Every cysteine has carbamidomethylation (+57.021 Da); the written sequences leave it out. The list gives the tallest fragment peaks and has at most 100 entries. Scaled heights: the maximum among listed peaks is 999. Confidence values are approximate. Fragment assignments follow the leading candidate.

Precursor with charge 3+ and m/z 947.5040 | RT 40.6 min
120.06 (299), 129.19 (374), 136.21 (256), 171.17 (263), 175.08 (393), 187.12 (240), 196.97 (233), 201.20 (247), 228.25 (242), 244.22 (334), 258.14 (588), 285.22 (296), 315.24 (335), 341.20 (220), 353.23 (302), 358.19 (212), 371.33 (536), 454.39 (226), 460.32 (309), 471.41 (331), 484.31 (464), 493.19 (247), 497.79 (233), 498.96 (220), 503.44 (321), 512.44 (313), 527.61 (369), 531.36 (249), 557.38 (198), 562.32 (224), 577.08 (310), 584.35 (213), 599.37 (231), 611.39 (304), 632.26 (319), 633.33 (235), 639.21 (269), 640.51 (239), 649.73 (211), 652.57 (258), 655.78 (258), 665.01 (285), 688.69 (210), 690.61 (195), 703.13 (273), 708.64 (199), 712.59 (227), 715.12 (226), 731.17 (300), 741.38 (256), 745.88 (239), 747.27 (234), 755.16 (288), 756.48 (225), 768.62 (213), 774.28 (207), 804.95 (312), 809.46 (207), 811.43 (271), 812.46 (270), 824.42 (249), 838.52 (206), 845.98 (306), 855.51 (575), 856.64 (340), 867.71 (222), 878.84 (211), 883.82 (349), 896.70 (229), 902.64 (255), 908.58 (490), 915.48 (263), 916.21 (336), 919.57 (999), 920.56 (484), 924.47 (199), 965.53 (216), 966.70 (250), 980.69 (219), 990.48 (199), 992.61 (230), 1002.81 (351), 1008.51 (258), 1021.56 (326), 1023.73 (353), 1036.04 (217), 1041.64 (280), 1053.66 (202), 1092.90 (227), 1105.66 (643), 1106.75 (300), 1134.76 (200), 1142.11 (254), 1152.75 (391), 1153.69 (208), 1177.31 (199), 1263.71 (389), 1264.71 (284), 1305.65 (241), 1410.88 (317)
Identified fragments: y1 (175.08), y8 (919.57), y8++ (460.32), y10 (1105.66), y12 (1305.65), b3 (285.22), b11 (1053.66), b11++ (527.61), b12 (1152.75), b12++ (577.08), b16++ (768.62), b12-H2O (1134.76), y8 isotope (920.56), y10 isotope (1106.75), b12 isotope (1153.69)
Best match: GNLVNKGEAIGVIAAQSIGEPGTQLTM[+15.9949]R
Confidence: 0.85
Other contenders: GNLVNKGEAIGVIAAQSIGEP[+15.9949]GTQLTMR, 0.05
PTMs: oxidation on M27 | Formula: C120H206N36O41S | Cleavages seen: 7 of 27 | Measured neutral mass: 2839.490 Da | Stretches of unproven order: G1-L3, V4-G11, I13-Q16, S17-I18, G19-E20, P21-M27

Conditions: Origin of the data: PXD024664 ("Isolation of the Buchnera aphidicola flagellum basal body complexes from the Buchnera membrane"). Sample: Buchnera aphidicola str. APS (Acyrthosiphon pisum). Tests a procedure to isolate flagellum basal body complexes from the membrane of the aphid endosymbiont Buchnera aphidicola. Samples were taken at five successive purification steps (lysate, pH 10, first spin, third spin, final pellet) and analysed by proteomics to follow the enrichment of flagellum-related proteins. Sample details: strain: APS (symbiont of Acyrthosiphon pisum); material: Buchnera cells isolated from pea aphids; host: Acyrthosiphon pisum line LSR1, 4th instar. Digestion was done with trypsin. Analysis was carried out on Orbitrap Fusion. The fragment scans are low resolution (about ±0.5 m/z).